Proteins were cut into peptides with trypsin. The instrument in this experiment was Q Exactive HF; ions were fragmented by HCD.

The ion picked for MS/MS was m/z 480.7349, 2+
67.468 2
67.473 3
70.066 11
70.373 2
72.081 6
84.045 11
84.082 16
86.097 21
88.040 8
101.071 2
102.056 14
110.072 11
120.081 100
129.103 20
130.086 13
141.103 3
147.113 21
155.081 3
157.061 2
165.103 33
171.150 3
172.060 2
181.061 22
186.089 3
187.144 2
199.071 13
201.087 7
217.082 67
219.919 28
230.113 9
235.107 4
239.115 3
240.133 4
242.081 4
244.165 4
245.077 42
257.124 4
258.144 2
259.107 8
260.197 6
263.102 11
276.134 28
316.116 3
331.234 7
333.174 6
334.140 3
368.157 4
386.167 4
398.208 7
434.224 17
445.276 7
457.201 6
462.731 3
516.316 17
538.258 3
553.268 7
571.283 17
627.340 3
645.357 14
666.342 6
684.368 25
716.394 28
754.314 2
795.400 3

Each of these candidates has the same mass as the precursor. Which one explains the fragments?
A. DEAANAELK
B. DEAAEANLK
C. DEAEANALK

Choice C (DEAEANALK).

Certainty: very high
Assignments:
84.045  imm(E-H2O)
84.082  imm(K-NH3)
86.097  imm(L/I)
88.040  a1+
102.056  imm(E)
129.103  y1-H2O+
130.086  y1-NH3+
147.113  y1+
217.082  a2+
245.077  b2+
257.124  int(ANA)
260.197  y2+
316.116  b3+
331.234  y3+
386.167  int(AEAN)
445.276  y4+
516.316  y5+
627.340  y6-H2O+
645.357  y6+
716.394  y7+